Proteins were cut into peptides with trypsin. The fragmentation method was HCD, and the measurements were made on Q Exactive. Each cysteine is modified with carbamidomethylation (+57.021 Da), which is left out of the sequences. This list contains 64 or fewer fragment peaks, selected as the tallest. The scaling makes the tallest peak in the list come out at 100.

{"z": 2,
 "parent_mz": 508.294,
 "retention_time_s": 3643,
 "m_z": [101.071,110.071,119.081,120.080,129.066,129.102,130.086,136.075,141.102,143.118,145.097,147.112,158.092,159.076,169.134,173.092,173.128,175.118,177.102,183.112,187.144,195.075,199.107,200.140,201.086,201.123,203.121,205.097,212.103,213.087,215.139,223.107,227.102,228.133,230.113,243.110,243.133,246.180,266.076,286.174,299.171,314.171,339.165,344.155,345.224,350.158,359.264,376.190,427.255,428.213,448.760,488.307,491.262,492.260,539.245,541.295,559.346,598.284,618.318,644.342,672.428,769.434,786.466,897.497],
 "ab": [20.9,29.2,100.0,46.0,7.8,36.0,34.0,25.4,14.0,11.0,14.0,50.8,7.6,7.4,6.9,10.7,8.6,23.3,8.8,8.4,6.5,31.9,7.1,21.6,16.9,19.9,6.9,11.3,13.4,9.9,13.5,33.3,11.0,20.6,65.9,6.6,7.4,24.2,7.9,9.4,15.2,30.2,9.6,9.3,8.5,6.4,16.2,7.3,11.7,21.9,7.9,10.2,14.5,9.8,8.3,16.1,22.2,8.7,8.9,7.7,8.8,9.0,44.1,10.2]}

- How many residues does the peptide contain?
  Residue count: 9.

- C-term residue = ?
  Lysine, K.

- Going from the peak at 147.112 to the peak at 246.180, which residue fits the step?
  With a residue mass of 99.068, valine (V) matches the gap of 99.068.

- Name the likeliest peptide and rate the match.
  TQNLAELVK
ID confidence: high

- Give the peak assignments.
  b2 230.113, y1 147.112, y7 786.466, y1-H2O 129.102, y1-NH3 130.086, int. LAE 314.171, y2 246.180, y5 559.346, int. NLAE 428.213, imm(Q) 101.071, y3 359.264, int. NLA 299.171, b2-H2O 212.103, int. LAEL 427.255, y8-NH3 897.497, y4 488.307, b2-NH3 213.087, b3 344.155, y6 672.428, y8-H2O(2+) 448.760

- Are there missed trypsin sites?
  None present.